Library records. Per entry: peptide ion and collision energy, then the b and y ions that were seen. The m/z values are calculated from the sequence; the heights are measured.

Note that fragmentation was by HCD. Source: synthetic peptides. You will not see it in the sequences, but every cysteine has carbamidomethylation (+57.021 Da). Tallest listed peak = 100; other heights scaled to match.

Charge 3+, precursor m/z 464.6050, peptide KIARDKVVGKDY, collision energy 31
182.0812 46 y1
242.1863 4 b2
292.6794 24 b5++
297.1081 23 y2
356.7269 8 b6++
404.7318 5 y7++
406.2610 20 b7++
425.2031 7 y3
455.7953 10 b8++
482.2245 29 y4
484.3060 27 b9++
548.3535 23 b10++
575.8144 75 y10++
581.2930 34 y5
584.3515 15 b5
605.8669 18 b11++
632.3564 100 y11++
680.3614 7 y6
712.4464 10 b6
808.4564 10 y7
811.5148 4 b7
910.5833 7 b8
967.6047 5 b9

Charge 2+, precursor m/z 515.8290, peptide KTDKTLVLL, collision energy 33
132.1019 38 y1
230.1499 6 b2
245.1860 100 y2
344.2054 10 b6++
344.2544 1 y3
345.1768 20 b3
393.7396 23 b7++
450.2816 18 b8++
473.2718 26 b4
574.3195 10 b5
686.4811 1 y6
687.4036 33 b6
786.4720 82 b7
801.5081 13 y7
899.5560 19 b8
902.5557 7 y8

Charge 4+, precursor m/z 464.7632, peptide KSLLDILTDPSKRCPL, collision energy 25
132.1019 3 y1
229.1547 2 y2
279.1683 2 b5++
329.2183 5 b3
358.5185 1 y9+++
392.2524 1 b7++
396.2131 8 y10+++
429.2367 43 y7++
433.9078 3 y11+++
442.3024 6 b4
486.7502 11 y8++
537.2740 100 y9++
557.3293 47 b5
593.8161 75 y10++
650.3581 9 y11++
670.4134 37 b6
707.8716 5 y12++
783.4974 2 b7
857.4662 2 y7

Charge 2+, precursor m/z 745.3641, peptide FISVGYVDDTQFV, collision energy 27
118.0863 12 y1
261.1598 25 b2
265.1547 100 y2
348.1918 16 b3
667.3450 11 b6
766.4134 14 b7
881.4404 10 b8
996.4673 12 b9
1097.5150 14 b10
1225.5735 21 b11

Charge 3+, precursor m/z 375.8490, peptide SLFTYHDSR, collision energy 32
175.1190 20 y1
201.1234 13 b2
257.6221 68 y4++
262.1510 100 y2
339.1537 25 y5++
377.1779 35 y3
389.6776 14 y6++
463.2118 7 y7++
514.2368 50 y4
677.3002 41 y5
778.3478 20 y6

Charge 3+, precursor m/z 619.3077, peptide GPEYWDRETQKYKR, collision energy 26
155.0815 32 b2
175.1190 22 y1
284.1241 38 b3
297.6897 5 y4++
303.2139 3 y2
361.7190 3 y5++
412.2429 17 y6++
447.1874 9 b4
466.2773 14 y3
517.2224 2 b8++
554.8147 37 y8++
567.7462 3 b9++
612.3282 32 y9++
631.7755 5 b10++
633.2667 3 b5
695.8229 4 b11++
705.3679 90 y10++
722.4308 6 y5
748.2937 7 b6
777.3546 8 b12++
786.8995 100 y11++
841.4021 13 b13++
851.4208 80 y12++
1033.4374 9 b8
1134.4851 3 b9
1262.5437 2 b10

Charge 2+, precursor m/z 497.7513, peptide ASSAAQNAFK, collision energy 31
147.1128 45 y1
159.0764 48 b2
246.1084 4 b3
294.1812 15 y2
317.1456 4 b4
339.6821 9 y6++
365.2183 8 y3
375.2007 5 y7++
418.7167 8 y8++
462.2327 8 y9++
479.2613 26 y4
607.3198 43 y5
678.3569 100 y6
749.3940 50 y7
836.4261 72 y8
923.4581 11 y9

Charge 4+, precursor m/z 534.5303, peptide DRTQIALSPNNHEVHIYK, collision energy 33
147.1128 10 y1
251.1244 5 b4++
272.1353 3 b2
307.6665 3 b5++
310.1761 30 y2
343.1850 5 b6++
373.1830 6 b3
417.5474 5 y10+++
423.2602 8 y3
446.5581 2 y11+++
501.2416 100 b4
520.2696 3 y8++
560.3191 7 y4
577.2911 5 y9++
614.3256 48 b5
625.8174 62 y10++
659.3875 6 y5
669.3335 41 y11++
685.3628 37 b6
725.8755 17 y12++
761.3940 11 y13++
788.4301 7 y6
798.4468 7 b7
925.4890 6 y7
1039.5320 4 y8
1153.5748 3 y9
1250.6277 4 y10

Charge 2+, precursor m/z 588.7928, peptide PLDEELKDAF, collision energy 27
166.0863 50 y1
211.1441 72 b2
237.1234 16 y2
326.1711 45 b3
352.1503 5 y3
413.2213 1 b7++
455.2137 20 b4
470.7347 45 b8++
480.2453 39 y4
506.2533 67 b9++
540.2664 3 y9++
584.2562 32 b5
593.3293 30 y5
697.3403 29 b6
722.3719 15 y6
825.4352 13 b7
851.4146 20 y7
940.4622 13 b8
966.4415 100 y8
1011.4993 18 b9
1079.5255 35 y9

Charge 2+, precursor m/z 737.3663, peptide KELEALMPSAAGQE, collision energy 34
148.0604 20 y1
258.1448 11 b2
276.1190 23 y2
333.1405 18 y3
371.2289 15 b3
404.1776 13 y4
408.2202 1 b7++
456.7466 2 b8++
475.2147 7 y5
500.2715 16 b4
535.7812 2 b10++
562.2467 5 y6
571.3086 27 b5
659.2995 100 y7
684.3926 51 b6
790.3400 14 y8
815.4332 94 b7
912.4859 4 b8
999.5179 9 b9
1070.5551 15 b10
1141.5922 12 b11
1198.6136 7 b12

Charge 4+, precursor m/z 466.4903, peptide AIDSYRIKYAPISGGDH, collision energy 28
156.0768 39 y1
185.1284 24 b2
193.0770 1 y4++
236.5930 9 y5++
271.1037 8 y2
300.1554 4 b3
328.1252 10 y3
341.6614 28 y7++
377.1799 3 y8++
385.1466 30 y4
394.5486 1 b10+++
426.8995 6 b11+++
472.1786 100 y5
521.9353 6 y14+++
555.8007 5 b9++
560.2776 51 y15+++
585.2627 11 y6
591.3193 24 b10++
597.9724 8 y16+++
639.8457 6 b11++
682.3155 18 y7
696.3877 2 b12++
706.3519 1 b6
753.3526 4 y8
782.3994 1 y14++
819.4359 2 b7
839.9128 2 y15++
916.4159 1 y9
1110.5942 2 b9

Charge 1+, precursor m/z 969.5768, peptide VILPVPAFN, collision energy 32
133.0608 3 y1
213.1598 17 b2
280.1292 29 y2
326.2438 7 b3
351.1663 4 y3
423.2966 11 b4
448.2191 100 y4
522.3650 2 b5
547.2875 3 y5
644.3402 14 y6
757.4243 5 y7

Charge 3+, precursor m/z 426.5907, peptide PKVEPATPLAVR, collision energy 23
175.1190 2 y1
226.1550 3 b2
274.1874 2 y2
276.1630 2 b5++
278.1843 100 y5++
311.6816 12 b6++
328.7081 12 y6++
345.2245 18 y3
362.2054 40 b7++
410.7318 2 b8++
412.7531 1 y8++
454.2660 5 b4
458.3085 15 y4
555.3613 89 y5
622.3559 13 b6
656.4090 7 y6
723.4036 23 b7

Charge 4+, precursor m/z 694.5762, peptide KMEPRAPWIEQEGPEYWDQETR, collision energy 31
175.1190 9 y1
260.1427 2 b2
276.1666 23 y2
324.6510 3 y5++
389.1853 9 b3
405.2092 14 y3
413.5499 2 b10+++
417.6907 10 y6++
456.2361 1 b11+++
498.7578 8 b8++
499.2223 9 y7++
518.2574 3 b13+++
533.2678 45 y4
555.2999 17 b9++
612.2700 22 y9++
619.8212 22 b10++
640.7808 4 y10++
642.3392 1 b5
648.2947 100 y5
683.8505 30 b11++
710.0034 1 b17+++
713.3763 5 b6
748.3718 29 b12++
776.8824 77 b13++
825.4089 4 b14++
834.3741 83 y6
889.9302 63 b15++
971.4618 26 b16++
996.5084 3 b8
997.4374 36 y7
1109.5924 5 b9
1122.0149 2 b18++
1126.4800 10 y8
1223.5327 6 y9
1238.6350 7 b10
1280.5542 3 y10
1366.6936 2 b11
1552.7577 1 b13